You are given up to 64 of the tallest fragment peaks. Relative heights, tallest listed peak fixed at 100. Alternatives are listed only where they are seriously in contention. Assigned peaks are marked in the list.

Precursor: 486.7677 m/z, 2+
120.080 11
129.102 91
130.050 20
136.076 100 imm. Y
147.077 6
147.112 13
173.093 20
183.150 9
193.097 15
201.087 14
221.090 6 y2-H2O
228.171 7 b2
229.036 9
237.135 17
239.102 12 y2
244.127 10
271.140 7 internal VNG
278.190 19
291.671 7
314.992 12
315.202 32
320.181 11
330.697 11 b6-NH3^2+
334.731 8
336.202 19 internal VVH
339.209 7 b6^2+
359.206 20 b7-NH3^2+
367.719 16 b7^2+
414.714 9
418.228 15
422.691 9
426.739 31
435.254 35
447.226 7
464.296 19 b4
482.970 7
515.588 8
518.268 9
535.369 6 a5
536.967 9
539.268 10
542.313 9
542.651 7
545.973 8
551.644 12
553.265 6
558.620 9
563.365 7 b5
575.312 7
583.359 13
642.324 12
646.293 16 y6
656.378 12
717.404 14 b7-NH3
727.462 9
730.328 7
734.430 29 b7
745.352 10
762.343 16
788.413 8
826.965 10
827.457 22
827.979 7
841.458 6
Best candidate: KVVHVNGYG [near certain]
Mods: none
Elemental formula: C44H69N13O12
Calculated mass: 971.5189 Da
Mass error: +2.0 ppm
Intensity explained: 31%
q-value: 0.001
Protein: Dihydrolipoyl dehydrogenase, mitochondrial (DLD, P09622)
Organism: Homo sapiens
Observed mass: 971.521 Da
Residues whose order the peaks leave open: K1-V2, Y8-G9

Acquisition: Organism(s): Homo sapiens. Experimental condition: material: frontal cortex; clinical group: Alzheimer's disease. Protease for the digest: Lys-N. Mass spectrometer: Orbitrap Eclipse. Fragmentation method: HCD.